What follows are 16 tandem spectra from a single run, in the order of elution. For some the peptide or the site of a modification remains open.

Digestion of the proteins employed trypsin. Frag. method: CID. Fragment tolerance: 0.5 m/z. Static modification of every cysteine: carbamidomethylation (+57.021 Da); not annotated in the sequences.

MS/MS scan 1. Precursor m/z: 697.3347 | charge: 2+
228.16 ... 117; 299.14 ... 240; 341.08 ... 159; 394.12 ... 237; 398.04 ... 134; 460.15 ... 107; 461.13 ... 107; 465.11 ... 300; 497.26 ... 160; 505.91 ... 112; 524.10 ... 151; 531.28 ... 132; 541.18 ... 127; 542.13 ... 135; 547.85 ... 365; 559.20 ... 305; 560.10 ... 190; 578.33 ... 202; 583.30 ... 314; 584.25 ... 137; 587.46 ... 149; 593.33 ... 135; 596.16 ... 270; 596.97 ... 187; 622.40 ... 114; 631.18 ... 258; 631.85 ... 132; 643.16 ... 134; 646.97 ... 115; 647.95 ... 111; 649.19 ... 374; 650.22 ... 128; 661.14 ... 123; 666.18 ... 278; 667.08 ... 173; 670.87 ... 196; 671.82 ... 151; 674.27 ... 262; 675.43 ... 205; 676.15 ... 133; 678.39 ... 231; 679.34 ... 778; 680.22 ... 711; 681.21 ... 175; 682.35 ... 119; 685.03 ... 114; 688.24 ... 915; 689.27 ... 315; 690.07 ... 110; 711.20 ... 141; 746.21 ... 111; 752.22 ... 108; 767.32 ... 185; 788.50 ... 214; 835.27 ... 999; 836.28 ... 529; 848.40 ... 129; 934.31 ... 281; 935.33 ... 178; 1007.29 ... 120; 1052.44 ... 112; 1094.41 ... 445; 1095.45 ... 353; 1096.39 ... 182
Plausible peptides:
1. TTEQVN(+0.98)AALASCK 98%
Chemical formula: C56H96N16O23S; Mass error: -0.5 ppm; Share of listed intensity explained: 38%; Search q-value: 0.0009
Peak identities:
394.12: y3
465.11: y4
578.33: y5
649.19: y6
835.27: y8
934.31: y9
596.16: y11^2
646.97: y12^2
460.15: b4
559.20: b5
674.27: b6
541.18: b5-H2O
542.13: b5-NH3
531.28: a5
688.24: prec-H2O^2
650.22: y6 M+1
836.28: y8 M+1
935.33: y9 M+1

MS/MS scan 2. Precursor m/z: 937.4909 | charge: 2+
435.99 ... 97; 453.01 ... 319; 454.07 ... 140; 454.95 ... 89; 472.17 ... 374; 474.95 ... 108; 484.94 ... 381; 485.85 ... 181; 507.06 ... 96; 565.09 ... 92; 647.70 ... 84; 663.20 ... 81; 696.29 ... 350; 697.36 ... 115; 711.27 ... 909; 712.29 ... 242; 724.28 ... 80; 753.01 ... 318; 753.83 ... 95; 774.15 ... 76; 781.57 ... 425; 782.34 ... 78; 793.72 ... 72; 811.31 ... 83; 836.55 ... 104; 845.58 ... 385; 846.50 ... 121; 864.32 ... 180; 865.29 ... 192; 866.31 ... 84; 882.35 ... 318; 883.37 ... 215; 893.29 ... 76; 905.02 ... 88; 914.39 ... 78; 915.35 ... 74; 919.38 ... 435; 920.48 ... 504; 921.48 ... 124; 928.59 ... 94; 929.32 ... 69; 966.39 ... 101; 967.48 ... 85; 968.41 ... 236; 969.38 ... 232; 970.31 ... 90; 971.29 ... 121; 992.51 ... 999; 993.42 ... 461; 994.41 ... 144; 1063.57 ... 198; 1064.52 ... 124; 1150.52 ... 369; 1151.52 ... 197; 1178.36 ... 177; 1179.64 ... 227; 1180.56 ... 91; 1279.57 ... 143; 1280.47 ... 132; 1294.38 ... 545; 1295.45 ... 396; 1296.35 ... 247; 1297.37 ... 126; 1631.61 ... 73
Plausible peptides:
1. LAQGPGAESAPAQPAAAAAPK 90%
Chemical formula: C81H132N24O27; Mass error: -1.1 ppm; Share of listed intensity explained: 42%; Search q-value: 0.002
Peak identities:
696.29: y8
992.51: y11
1063.57: y12
1150.52: y13
1279.57: y14
753.01: y17^2
781.57: y18^2
845.58: y19^2
724.28: b8
811.31: b9
882.35: b10
836.55: y19-H2O^2
507.06: b6-NH3
864.32: b10-H2O
865.29: b10-NH3
928.59: prec-H2O^2
697.36: y8 M+1
866.31: b10-NH3 M+1
883.37: b10 M+1
993.42: y11 M+1
1064.52: y12 M+1
1151.52: y13 M+1
1280.47: y14 M+1

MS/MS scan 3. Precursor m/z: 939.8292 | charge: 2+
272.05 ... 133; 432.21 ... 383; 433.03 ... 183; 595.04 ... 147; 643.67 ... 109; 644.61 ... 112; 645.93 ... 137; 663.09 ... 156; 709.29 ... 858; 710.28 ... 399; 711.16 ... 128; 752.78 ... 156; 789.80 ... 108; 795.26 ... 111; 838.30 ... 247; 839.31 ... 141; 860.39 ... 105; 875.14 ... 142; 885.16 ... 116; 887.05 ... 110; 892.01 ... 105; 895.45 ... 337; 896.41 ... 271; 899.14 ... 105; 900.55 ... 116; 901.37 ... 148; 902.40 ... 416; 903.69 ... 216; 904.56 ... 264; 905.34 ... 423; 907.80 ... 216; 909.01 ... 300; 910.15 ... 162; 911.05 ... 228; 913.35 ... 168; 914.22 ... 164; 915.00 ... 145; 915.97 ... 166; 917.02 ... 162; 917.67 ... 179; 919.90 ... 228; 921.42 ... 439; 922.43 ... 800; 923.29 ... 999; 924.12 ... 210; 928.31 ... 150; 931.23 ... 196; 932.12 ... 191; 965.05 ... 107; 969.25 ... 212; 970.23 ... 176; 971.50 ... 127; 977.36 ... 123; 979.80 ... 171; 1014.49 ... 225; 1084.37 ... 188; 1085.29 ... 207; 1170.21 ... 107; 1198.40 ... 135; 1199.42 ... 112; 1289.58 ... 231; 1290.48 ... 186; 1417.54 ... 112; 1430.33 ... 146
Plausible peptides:
1. SCDSCANN(+0.98)MENYCPR 90%
Chemical formula: C70H107N23O30S4; Mass error: +0.1 ppm; Share of listed intensity explained: 24%
Peak identities:
272.05: y2
432.21: y3
709.29: y5
838.30: y6
969.25: y7
1084.37: y8
1198.40: y9
795.26: b7
1170.21: b10
663.09: b6-H2O
1430.33: b12-NH3
710.28: y5 M+1
839.31: y6 M+1
1199.42: y9 M+1

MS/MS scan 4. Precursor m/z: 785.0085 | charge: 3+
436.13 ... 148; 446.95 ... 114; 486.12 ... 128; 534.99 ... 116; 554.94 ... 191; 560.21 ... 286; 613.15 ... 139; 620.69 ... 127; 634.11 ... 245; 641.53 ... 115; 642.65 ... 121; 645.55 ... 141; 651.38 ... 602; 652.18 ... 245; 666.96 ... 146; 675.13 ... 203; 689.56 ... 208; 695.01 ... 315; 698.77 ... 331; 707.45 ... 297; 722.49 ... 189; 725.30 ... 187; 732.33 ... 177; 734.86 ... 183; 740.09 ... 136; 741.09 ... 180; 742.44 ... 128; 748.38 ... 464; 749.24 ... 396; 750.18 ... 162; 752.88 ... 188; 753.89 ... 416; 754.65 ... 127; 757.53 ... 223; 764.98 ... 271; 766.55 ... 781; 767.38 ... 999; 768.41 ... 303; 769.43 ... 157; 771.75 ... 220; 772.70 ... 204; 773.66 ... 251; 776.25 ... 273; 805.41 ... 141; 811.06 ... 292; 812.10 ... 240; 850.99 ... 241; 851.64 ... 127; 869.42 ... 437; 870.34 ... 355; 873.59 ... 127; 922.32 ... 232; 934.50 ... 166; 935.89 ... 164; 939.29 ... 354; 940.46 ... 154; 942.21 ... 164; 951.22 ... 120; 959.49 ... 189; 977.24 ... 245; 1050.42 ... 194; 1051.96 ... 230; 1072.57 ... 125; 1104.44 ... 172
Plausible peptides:
1. VKSEYNSLEFSEQCTNCEK via the M+1 peak 80%
2. anything else 20%
Peak identities:
436.13: y3
651.38: y5
811.06: y6
939.29: y7
873.59: y14^2
1050.42: b9
851.64: b14^2
922.32: y7-NH3
707.45: b12^2 or y11-H2O^2
940.46: y7 M+1

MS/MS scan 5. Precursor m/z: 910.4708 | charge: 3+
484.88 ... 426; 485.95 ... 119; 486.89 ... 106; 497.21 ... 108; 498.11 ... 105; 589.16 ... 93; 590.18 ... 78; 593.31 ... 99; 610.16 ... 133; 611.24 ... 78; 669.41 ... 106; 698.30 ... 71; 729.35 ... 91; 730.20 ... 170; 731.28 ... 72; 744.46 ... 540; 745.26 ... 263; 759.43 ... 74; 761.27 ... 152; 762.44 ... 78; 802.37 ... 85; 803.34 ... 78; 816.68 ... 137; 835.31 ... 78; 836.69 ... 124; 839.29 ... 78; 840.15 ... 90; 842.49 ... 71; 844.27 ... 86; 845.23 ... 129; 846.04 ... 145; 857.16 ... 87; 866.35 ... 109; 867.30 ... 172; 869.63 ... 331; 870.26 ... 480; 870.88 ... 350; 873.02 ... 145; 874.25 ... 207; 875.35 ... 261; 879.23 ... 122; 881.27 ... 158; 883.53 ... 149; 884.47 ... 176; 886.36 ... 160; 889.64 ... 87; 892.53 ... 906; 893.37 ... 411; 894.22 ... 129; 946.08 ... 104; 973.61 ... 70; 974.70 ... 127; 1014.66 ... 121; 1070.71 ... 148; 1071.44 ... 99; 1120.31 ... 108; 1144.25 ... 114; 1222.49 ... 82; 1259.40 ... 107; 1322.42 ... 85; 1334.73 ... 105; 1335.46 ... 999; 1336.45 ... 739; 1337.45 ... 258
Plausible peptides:
1. LPAAHVIHTVGPIYDGDKN(+0.98)PEESLR 25%
2. LPAAHVIHTVGPIYDGDKNPEESLR via the M+1 peak 10%
3. anything else 65%
A deamidated peptide is hard to tell from a heavier isotope of the unmodified one.
Peak identities under the best match:
730.20: y6
845.23: y7
973.61: y8
846.04: y15^2
946.08: y17^2
1014.66: y18^2
873.02: y24^3
839.29: b8
879.23: b17^2
870.26: b17-H2O^2
1071.44: y19^2 or y9-NH3
731.28: y6 M+1

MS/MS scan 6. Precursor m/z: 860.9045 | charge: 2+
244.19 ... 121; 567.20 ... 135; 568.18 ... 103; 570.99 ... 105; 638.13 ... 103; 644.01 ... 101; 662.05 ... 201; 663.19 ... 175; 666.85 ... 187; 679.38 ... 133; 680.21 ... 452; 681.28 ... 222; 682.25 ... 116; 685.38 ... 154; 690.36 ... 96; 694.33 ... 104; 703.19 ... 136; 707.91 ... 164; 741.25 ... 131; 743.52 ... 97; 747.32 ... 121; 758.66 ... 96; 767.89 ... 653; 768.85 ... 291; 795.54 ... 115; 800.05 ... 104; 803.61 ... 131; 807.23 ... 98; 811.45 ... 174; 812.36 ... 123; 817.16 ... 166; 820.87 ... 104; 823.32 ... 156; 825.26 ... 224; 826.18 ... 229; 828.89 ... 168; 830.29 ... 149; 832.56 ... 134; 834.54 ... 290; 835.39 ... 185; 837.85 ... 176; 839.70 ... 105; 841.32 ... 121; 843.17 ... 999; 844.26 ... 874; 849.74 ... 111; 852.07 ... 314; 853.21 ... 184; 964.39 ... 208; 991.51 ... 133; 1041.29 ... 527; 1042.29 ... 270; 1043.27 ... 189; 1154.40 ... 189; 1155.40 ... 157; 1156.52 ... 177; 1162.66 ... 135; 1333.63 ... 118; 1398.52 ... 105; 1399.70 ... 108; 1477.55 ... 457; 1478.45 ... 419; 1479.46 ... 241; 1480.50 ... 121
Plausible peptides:
1. VSHGWLGMYTTQ(+0.98)DPK 95%
Chemical formula: C77H113N19O24S; Mass error: +1.0 ppm; Share of listed intensity explained: 32%; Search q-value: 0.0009
Peak identities:
244.19: y2
1041.29: y9
1154.40: y10
767.89: y13^2
811.45: y14^2
567.20: b5
680.21: b6
1477.55: b13
690.36: y12-H2O^2 or y6
852.07: prec-H2O^2
681.28: b6 M+1
1042.29: y9 M+1
1155.40: y10 M+1
1478.45: b13 M+1

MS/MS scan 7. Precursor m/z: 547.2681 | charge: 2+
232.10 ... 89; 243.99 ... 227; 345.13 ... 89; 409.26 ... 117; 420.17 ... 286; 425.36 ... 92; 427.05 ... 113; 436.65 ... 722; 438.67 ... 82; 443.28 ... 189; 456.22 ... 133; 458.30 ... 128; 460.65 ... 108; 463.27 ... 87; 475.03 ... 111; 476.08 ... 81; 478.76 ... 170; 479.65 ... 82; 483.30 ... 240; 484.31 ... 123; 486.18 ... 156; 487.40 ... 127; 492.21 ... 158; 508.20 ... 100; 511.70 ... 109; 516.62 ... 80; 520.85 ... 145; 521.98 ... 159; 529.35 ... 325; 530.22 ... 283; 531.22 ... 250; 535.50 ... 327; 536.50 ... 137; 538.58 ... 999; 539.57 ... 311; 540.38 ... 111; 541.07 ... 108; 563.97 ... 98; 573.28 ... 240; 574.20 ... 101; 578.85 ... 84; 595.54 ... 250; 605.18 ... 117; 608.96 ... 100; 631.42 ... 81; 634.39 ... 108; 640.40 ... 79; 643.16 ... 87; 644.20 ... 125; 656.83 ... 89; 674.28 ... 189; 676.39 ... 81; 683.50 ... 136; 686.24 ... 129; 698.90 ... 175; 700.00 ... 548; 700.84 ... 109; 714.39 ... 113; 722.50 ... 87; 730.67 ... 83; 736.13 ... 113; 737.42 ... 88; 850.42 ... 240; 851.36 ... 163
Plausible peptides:
1. N(+0.98)QGGYDLLGR 70%
2. NQ(+0.98)GGYDLLGR 30%
Localization is not certain.
Peak identities under the best match:
232.10: y2
345.13: y3
458.30: y4
573.28: y5
850.42: y8
243.99: b2
538.58: prec-H2O^2
574.20: y5 M+1
851.36: y8 M+1

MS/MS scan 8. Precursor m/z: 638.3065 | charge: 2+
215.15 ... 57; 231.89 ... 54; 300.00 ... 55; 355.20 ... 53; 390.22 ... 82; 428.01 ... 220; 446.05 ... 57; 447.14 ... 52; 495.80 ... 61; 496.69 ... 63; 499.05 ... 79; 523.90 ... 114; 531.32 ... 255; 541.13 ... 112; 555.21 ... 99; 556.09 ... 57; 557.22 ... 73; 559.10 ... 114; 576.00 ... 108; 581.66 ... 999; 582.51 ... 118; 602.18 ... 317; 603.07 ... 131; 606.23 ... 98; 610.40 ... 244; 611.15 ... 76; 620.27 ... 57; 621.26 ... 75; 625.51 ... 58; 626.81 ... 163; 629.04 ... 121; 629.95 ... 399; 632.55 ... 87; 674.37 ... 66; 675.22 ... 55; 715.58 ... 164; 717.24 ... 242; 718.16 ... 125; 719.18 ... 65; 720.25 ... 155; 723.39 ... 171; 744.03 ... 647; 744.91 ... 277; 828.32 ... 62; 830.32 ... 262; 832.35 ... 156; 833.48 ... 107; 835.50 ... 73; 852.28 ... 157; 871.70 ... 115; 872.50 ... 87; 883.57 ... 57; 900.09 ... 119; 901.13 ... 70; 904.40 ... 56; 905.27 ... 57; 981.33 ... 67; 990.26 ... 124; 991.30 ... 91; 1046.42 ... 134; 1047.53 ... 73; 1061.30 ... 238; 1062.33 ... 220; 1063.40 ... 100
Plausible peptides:
1. ITACLDPDGWK 90%
Chemical formula: C56H86N14O18S; Mass error: +1.5 ppm; Share of listed intensity explained: 38%
Peak identities:
390.22: y3
602.18: y5
717.24: y6
830.32: y7
990.26: y8
495.80: y8^2
1061.30: y9
531.32: y9^2
581.66: y10^2
215.15: b2
446.05: b4
559.10: b5
428.01: b4-H2O
541.13: b5-H2O
603.07: y5 M+1
718.16: y6 M+1
991.30: y8 M+1

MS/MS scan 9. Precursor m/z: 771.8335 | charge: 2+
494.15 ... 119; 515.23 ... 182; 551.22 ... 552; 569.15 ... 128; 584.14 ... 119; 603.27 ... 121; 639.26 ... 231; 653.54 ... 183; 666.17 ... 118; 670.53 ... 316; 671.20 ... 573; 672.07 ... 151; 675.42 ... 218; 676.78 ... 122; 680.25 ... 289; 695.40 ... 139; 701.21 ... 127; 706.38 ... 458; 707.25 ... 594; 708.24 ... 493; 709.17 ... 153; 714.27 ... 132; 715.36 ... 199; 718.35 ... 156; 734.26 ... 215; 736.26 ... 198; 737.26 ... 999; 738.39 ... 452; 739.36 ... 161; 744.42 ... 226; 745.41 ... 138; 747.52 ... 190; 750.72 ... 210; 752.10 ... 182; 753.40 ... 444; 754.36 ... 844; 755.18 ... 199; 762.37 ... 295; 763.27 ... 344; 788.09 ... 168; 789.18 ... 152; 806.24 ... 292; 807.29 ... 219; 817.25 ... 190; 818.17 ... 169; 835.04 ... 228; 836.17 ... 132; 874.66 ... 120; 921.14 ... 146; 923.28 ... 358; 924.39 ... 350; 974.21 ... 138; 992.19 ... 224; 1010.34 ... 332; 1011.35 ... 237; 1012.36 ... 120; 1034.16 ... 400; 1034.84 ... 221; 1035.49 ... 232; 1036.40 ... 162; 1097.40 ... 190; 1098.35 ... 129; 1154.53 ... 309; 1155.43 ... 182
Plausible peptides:
1. N(+0.98)SWGSSWGEGGYVR 90%
Chemical formula: C68H91N19O23; Mass error: -0.7 ppm; Share of listed intensity explained: 33%; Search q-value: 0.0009
Peak identities:
494.15: y4
551.22: y5
680.25: y6
737.26: y7
923.28: y8
1010.34: y9
1097.40: y10
1154.53: y11
671.20: y12^2
714.27: y13^2
806.24: b7
992.19: b9
738.39: y7 M+1
1011.35: y9 M+1
1098.35: y10 M+1
1155.43: y11 M+1

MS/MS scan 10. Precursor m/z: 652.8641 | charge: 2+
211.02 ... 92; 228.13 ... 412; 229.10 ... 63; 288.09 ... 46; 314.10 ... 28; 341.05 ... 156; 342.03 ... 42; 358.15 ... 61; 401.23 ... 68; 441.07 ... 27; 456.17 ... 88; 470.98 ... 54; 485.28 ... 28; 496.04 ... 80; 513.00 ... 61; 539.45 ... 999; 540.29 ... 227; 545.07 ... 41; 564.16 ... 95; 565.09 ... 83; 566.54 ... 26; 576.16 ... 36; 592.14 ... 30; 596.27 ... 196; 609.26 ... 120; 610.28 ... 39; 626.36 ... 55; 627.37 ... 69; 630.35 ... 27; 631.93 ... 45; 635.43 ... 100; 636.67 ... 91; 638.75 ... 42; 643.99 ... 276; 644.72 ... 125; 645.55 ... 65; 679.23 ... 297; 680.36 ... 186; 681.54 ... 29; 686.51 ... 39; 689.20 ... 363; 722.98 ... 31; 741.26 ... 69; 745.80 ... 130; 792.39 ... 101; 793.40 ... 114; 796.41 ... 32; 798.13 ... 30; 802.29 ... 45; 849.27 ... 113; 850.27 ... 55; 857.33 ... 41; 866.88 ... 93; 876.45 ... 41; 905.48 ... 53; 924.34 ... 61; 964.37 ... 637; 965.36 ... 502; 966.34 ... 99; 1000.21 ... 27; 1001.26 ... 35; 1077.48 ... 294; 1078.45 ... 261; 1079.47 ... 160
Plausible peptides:
1. ININ(+0.98)GIDYILR 99%
Chemical formula: C59H97N15O18; Mass error: +0.0 ppm; Share of listed intensity explained: 62%; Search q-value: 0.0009
Peak identities:
288.09: y2
401.23: y3
564.16: y4
679.23: y5
792.39: y6
849.27: y7
964.37: y8
1077.48: y9
539.45: y9^2
596.27: y10^2
228.13: b2
341.05: b3
456.17: b4
513.00: b5
626.36: b6
741.26: b7
211.02: b2-NH3
496.04: b5-NH3
609.26: b6-NH3
643.99: prec-H2O^2
644.72: prec-NH3^2
610.28: b6-NH3 M+1
850.27: y7 M+1
965.36: y8 M+1

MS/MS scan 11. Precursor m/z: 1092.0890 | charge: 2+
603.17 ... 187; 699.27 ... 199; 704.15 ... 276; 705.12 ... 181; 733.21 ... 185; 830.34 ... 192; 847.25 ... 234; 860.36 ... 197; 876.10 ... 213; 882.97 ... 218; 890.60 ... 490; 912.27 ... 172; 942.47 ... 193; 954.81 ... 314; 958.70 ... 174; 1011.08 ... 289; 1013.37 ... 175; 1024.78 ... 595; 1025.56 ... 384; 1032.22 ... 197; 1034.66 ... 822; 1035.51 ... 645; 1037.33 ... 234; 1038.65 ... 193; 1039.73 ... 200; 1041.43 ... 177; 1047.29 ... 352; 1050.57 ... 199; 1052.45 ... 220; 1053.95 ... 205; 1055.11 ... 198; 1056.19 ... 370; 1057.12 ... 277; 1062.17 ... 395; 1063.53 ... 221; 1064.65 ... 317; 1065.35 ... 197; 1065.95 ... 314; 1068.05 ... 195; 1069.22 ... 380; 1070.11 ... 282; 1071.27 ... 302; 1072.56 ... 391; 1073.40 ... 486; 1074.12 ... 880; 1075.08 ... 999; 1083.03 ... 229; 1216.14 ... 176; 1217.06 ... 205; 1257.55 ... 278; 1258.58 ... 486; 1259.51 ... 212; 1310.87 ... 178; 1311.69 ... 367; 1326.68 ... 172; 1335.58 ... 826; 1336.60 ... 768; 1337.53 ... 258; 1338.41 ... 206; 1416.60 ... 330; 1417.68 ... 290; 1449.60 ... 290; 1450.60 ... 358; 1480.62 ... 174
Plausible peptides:
1. QFCAIINPPQAAILAVGAAEK via the M+1 peak 35%
2. LGNIQVLEGNLGEIRKNCR 15%
3. anything else 50%
The fragments do not clearly separate these candidates.
Peak identities under the best match:
942.47: y10
1335.58: y14
1449.60: y15
733.21: b6
847.25: b7
1041.43: b9
1311.69: b12
603.17: b5-NH3
830.34: b7-NH3
1013.37: y11 or a9
1336.60: y14 M+1

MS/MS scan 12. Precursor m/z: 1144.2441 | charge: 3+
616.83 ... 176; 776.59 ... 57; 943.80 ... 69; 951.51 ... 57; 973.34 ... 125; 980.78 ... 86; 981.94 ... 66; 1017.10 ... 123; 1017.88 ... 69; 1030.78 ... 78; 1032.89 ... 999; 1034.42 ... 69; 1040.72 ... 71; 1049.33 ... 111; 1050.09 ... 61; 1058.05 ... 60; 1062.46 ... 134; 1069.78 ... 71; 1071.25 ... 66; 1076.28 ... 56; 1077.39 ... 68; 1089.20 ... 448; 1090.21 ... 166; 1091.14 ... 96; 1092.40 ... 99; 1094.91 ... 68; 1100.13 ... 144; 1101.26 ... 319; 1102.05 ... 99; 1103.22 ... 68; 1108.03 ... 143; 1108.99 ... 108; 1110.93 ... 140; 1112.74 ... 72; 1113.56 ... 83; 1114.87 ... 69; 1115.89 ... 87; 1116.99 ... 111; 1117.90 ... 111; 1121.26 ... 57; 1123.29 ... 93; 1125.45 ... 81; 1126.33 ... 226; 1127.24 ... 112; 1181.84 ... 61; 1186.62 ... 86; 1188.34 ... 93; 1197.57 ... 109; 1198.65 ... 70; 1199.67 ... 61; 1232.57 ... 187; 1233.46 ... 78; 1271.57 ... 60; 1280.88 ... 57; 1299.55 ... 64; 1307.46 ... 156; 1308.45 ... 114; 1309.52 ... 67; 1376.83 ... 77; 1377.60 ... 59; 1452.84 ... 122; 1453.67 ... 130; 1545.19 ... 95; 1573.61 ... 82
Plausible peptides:
1. VGQGPSPPIGFQVAAHYVAM(+15.99)VPSGQIFDSSLEK via the M+1 peak 40%
2. anything else 60%
Peak identities:
1307.46: y12
1197.57: y22^2
1452.84: y27^2
1545.19: y29^2
1573.61: y30^2
1062.46: b21^2
1376.83: b27^2
1049.33: y30^3 or y9-NH3
1110.93: b22^2 or y32^3
1308.45: y12 M+1

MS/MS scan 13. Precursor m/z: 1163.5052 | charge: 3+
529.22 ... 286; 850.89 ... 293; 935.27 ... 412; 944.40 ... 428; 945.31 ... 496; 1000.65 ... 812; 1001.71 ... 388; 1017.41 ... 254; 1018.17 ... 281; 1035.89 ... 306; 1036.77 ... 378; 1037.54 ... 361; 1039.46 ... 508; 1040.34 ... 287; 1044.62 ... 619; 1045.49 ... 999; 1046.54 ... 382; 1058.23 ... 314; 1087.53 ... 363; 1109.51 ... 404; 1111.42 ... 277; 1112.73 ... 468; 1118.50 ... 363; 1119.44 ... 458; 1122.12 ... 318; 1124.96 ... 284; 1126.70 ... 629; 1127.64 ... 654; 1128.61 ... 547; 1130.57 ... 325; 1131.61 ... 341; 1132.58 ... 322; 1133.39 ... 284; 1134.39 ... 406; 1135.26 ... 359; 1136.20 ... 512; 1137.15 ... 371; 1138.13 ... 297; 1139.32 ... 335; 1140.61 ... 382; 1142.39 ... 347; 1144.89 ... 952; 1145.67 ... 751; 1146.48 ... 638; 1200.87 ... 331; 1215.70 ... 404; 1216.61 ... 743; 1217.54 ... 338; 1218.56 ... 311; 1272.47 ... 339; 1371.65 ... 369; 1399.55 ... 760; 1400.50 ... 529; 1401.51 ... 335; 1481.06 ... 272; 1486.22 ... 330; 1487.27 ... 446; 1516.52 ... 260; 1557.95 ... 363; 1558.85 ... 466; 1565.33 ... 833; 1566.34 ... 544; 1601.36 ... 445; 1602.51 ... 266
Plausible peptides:
1. NCEIPHEGPFCDLMWSDPEDIETWAVSPR via the M+1 peak 55%
2. N(+0.98)CEIPHEGPFCDLMWSDPEDIETWAVSPR 10%
3. anything else 35%
A deamidated peptide is hard to tell from a heavier isotope of the unmodified one.
Peak identities under the best match:
529.22: y5
945.31: y8
1058.23: y9
1399.55: y12
1486.22: y25^2
850.89: b14^2
1215.70: b20^2
1272.47: b21^2
1565.33: b26^2
1017.41: b9-NH3
1400.50: y12 M+1

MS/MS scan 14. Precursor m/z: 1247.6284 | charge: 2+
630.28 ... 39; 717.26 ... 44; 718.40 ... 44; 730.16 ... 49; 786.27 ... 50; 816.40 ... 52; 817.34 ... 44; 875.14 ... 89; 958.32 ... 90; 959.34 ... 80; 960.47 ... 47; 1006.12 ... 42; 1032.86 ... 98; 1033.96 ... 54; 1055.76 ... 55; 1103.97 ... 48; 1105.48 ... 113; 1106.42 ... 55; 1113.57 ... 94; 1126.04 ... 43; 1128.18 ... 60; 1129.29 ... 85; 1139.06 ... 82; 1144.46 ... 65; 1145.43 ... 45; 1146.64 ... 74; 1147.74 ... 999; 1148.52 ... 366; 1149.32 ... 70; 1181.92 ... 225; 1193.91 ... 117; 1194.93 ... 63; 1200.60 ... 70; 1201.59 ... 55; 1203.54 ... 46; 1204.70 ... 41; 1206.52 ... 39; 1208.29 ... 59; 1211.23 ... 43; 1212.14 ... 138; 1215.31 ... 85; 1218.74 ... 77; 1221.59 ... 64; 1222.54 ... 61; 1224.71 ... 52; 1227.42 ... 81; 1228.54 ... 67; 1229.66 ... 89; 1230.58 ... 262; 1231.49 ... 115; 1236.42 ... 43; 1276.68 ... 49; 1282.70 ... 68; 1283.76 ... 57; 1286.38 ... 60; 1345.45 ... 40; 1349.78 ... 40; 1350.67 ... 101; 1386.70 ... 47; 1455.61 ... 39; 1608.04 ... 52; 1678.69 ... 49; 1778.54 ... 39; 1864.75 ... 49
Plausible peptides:
1. ISPPEEYQ(+0.98)TVLMFATGSGISPIR 45%
2. anything else 55%
Peak identities:
786.27: y8
958.32: y10
1105.48: y11
1349.78: y13
1147.74: y21^2
816.40: b7
1218.74: y12-H2O
1230.58: a11
1106.42: y11 M+1

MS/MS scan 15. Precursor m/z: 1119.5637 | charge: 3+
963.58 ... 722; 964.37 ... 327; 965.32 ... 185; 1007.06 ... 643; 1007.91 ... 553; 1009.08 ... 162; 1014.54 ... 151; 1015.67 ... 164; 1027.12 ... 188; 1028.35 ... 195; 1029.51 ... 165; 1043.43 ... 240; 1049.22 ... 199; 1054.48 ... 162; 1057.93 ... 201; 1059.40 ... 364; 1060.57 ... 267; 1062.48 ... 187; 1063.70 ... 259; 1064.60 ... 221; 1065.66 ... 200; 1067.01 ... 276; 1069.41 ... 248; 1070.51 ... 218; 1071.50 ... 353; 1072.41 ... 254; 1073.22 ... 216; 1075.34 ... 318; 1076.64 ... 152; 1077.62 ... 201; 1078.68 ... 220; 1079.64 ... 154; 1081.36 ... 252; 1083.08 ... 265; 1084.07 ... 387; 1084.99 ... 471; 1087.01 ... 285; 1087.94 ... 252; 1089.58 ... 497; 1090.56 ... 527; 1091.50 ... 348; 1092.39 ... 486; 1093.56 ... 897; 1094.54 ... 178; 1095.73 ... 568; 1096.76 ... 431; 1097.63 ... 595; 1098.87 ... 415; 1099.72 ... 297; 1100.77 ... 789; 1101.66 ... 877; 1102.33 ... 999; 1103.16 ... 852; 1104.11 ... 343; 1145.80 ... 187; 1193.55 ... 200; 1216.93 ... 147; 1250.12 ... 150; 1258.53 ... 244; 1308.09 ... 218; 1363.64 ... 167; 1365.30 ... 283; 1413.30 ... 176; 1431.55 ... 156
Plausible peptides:
1. EAQMAVLVQEMLSPDLSFVLHTLSPTDNNR via the M+1 peak 60%
2. anything else 40%
Peak identities:
963.58: y17^2
1007.06: y18^2
1063.70: y19^2
1193.55: y21^2
1363.64: y24^2
1413.30: y25^2
1101.66: b20^2

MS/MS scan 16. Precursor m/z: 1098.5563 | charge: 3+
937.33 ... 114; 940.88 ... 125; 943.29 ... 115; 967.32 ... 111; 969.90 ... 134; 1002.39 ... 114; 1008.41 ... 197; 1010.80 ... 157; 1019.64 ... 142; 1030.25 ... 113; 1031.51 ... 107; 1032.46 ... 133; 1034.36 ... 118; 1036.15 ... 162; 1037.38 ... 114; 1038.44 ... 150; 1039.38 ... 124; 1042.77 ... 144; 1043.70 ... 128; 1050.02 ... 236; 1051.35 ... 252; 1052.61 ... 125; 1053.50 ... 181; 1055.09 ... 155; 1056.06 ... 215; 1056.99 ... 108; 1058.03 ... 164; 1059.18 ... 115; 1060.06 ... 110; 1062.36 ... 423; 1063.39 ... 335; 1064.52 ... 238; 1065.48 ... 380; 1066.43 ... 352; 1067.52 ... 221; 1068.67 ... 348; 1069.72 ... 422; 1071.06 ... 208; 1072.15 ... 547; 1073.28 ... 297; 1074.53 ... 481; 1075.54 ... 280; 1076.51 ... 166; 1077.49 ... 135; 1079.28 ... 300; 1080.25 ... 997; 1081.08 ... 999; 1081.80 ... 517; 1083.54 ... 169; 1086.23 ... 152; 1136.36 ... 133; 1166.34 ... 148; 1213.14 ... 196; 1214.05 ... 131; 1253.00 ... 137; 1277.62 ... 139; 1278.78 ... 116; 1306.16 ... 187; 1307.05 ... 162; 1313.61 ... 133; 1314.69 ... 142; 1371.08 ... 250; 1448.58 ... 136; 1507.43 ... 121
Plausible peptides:
1. GVAVAGVEGEPVTLTEPVSEAIASAFAAWLSDK with a sodium ion in place of a proton (+21.982 Da) (unlocalised) 40%
2. anything else 60%
Peak identities:
937.33: y8
1213.14: y23^2
1277.62: y24^2
1306.16: y25^2
1065.48: b12